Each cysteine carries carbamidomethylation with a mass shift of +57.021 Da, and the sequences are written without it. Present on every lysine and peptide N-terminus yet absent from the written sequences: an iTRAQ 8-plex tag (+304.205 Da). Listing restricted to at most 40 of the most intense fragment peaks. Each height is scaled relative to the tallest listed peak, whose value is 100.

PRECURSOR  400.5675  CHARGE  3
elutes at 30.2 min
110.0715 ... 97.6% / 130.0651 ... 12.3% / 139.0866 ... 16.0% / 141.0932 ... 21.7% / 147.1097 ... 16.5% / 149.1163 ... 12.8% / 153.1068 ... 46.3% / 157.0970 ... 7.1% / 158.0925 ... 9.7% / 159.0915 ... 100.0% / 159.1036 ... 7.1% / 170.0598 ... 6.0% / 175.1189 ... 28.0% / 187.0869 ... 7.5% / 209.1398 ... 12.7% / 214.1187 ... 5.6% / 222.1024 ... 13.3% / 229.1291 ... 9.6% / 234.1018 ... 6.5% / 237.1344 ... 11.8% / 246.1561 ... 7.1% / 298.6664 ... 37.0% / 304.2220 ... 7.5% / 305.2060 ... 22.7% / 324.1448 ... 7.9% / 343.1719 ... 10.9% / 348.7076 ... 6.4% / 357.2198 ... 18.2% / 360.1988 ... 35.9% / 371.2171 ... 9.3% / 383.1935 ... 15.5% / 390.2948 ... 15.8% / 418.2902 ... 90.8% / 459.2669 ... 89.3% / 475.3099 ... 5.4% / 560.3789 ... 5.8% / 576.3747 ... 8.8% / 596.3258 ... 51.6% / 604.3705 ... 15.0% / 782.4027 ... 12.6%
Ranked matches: {"IWHVNAR": "99%"}
Mods: only the fixed ones; Formula: C48[13C]7H86N17[15N]O12; Mass error: -5.9 ppm; Intensity explained: 63%; Bond coverage: 6 of 6; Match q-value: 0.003; From protein: Alpha-mannosidase (C7M84_021358, A0A3R7QZR3); Protein's organism: Penaeus vannamei; Specificity: one end was not made by the enzyme; Residues whose order the peaks leave open: none
Peaks accounted for:
110.0715 ... 97.6% = H immonium / 130.0651 ... 12.3% = ? / 139.0866 ... 16.0% = ? / 141.0932 ... 21.7% = ? / 147.1097 ... 16.5% = ? / 149.1163 ... 12.8% = ? / 153.1068 ... 46.3% = ? / 157.0970 ... 7.1% = ? / 158.0925 ... 9.7% = y1-NH3 / 159.0915 ... 100.0% = W immonium / 159.1036 ... 7.1% = ? / 170.0598 ... 6.0% = ? / 175.1189 ... 28.0% = y1 / 187.0869 ... 7.5% = ? / 209.1398 ... 12.7% = int(HV-CO) / 214.1187 ... 5.6% = int(VN) / 222.1024 ... 13.3% = ? / 229.1291 ... 9.6% = y2-NH3 / 234.1018 ... 6.5% = ? / 237.1344 ... 11.8% = int(HV) / 246.1561 ... 7.1% = y2 / 298.6664 ... 37.0% = y5 2+ / 304.2220 ... 7.5% = ? / 305.2060 ... 22.7% = ? / 324.1448 ... 7.9% = int(WH) / 343.1719 ... 10.9% = y3-NH3 / 348.7076 ... 6.4% = ? / 357.2198 ... 18.2% = ? / 360.1988 ... 35.9% = y3 / 371.2171 ... 9.3% = b3 2+ / 383.1935 ... 15.5% = y6-NH3 2+ / 390.2948 ... 15.8% = ? / 418.2902 ... 90.8% = ? / 459.2669 ... 89.3% = y4 / 475.3099 ... 5.4% = ? / 560.3789 ... 5.8% = ? / 576.3747 ... 8.8% = a2 / 596.3258 ... 51.6% = y5 / 604.3705 ... 15.0% = b2 / 782.4027 ... 12.6% = y6

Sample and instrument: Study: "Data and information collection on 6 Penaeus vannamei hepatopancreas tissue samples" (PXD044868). Material from Penaeus vannamei was analysed. The protease used was trypsin. Instrument for these spectra: Q Exactive HF.